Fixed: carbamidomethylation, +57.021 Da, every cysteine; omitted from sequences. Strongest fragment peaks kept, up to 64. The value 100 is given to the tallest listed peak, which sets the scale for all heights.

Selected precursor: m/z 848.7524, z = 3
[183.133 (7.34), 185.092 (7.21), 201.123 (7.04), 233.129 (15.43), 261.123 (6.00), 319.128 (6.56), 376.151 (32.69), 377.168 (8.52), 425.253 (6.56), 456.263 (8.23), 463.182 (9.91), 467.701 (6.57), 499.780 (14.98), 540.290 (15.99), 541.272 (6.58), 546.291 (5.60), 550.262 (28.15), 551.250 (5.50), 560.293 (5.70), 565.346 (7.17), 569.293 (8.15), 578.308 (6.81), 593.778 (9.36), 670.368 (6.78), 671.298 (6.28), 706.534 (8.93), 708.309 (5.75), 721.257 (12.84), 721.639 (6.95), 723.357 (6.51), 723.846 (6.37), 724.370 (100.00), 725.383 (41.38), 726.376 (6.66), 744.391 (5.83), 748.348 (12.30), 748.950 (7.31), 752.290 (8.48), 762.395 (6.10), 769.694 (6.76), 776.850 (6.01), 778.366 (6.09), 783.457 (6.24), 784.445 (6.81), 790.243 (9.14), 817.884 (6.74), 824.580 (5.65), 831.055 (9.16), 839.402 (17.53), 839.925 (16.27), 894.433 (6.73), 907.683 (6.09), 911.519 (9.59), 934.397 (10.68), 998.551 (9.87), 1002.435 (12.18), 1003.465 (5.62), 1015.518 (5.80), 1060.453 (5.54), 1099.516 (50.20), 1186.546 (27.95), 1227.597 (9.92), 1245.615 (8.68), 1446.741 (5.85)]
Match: LPITTGSLQSCSLSPYDPSPGGGPR
Certainty: high, 90%
Molecular formula: C109H174N30O38S; Precursor mass error: +1.1 ppm; Intensity explained: 44%; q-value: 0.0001; Protein: AP2 domain transcription factor AP2XI-2 (AP2XI2, A0A125YJB8); Residues: 1448-1472; Protein's organism: Toxoplasma gondii; Observed mass: 2543.235 Da
Fragment assignments:
[183.133 (7.34) [?], 185.092 (7.21) [?], 201.123 (7.04) [?], 233.129 (15.43) [?], 261.123 (6.00) [?], 319.128 (6.56) [?], 376.151 (32.69) [internal PYD], 377.168 (8.52) [?], 425.253 (6.56) [?], 456.263 (8.23) [?], 463.182 (9.91) [internal SPYD], 467.701 (6.57) [?], 499.780 (14.98) [?], 540.290 (15.99) [y6+], 541.272 (6.58) [?], 546.291 (5.60) [?], 550.262 (28.15) [y11++], 551.250 (5.50) [?], 560.293 (5.70) [?], 565.346 (7.17) [?], 569.293 (8.15) [?], 578.308 (6.81) [?], 593.778 (9.36) [y12++], 670.368 (6.78) [?], 671.298 (6.28) [?], 706.534 (8.93) [?], 708.309 (5.75) [?], 721.257 (12.84) [?], 721.639 (6.95) [?], 723.357 (6.51) [?], 723.846 (6.37) [?], 724.370 (100.00) [y8+], 725.383 (41.38) [?], 726.376 (6.66) [?], 744.391 (5.83) [?], 748.348 (12.30) [?], 748.950 (7.31) [?], 752.290 (8.48) [?], 762.395 (6.10) [?], 769.694 (6.76) [?], 776.850 (6.01) [?], 778.366 (6.09) [?], 783.457 (6.24) [b8+], 784.445 (6.81) [?], 790.243 (9.14) [?], 817.884 (6.74) [?], 824.580 (5.65) [?], 831.055 (9.16) [?], 839.402 (17.53) [y9+], 839.925 (16.27) [?], 894.433 (6.73) [?], 907.683 (6.09) [?], 911.519 (9.59) [b9+], 934.397 (10.68) [?], 998.551 (9.87) [b10+], 1002.435 (12.18) [?], 1003.465 (5.62) [?], 1015.518 (5.80) [?], 1060.453 (5.54) [?], 1099.516 (50.20) [y11+], 1186.546 (27.95) [y12+], 1227.597 (9.92) [b12-H2O+], 1245.615 (8.68) [b12+], 1446.741 (5.85) [?]]

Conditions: Origin (species): Toxoplasma gondii ME49. Conditions of this sample: extract: streptavidin enrichment of biotinylated proteins, in-gel tryptic digest. The digest was prepared with trypsin.